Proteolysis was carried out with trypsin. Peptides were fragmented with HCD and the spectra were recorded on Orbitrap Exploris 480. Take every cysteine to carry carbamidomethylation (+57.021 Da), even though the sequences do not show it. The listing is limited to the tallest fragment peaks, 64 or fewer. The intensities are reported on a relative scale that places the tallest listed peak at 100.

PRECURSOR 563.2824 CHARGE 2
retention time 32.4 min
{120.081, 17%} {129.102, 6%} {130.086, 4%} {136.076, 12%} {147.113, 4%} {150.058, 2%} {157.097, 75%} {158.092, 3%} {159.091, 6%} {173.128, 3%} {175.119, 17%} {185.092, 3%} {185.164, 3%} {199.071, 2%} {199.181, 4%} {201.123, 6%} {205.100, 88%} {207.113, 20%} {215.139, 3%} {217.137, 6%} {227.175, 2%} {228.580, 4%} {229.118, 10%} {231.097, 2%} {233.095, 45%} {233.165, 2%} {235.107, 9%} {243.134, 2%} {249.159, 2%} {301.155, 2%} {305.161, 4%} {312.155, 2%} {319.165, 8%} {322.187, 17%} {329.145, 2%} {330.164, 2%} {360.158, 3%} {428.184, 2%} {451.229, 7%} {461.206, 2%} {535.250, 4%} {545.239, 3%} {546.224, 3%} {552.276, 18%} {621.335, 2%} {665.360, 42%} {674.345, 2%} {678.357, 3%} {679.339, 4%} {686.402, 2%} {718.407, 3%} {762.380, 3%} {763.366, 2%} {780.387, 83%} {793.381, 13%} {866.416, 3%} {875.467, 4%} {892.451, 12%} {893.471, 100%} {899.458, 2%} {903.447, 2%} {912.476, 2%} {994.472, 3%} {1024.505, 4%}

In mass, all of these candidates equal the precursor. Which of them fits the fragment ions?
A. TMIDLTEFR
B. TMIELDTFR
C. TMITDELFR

A.

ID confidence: very strong, 99%
Fragment matches: y1 at 175.119, y2 at 322.187, y3 at 451.229, y4 at 552.276, y5 at 665.360, y6 at 780.387, y7 at 893.471, y8 at 1024.505, b2 at 233.095, b4 at 461.206, y1-NH3 at 158.092, y2-NH3 at 305.161, y4-NH3 at 535.250, y6-H2O at 762.380, y6-NH3 at 763.366, y7-H2O at 875.467, a2 at 205.100, int(ID-CO) at 201.123, int(LT) at 215.139, int(ID) at 229.118, int(TE) at 231.097, int(DLT-H2O) at 312.155, int(DLT) at 330.164, int(MID) at 360.158, Imm-F at 120.081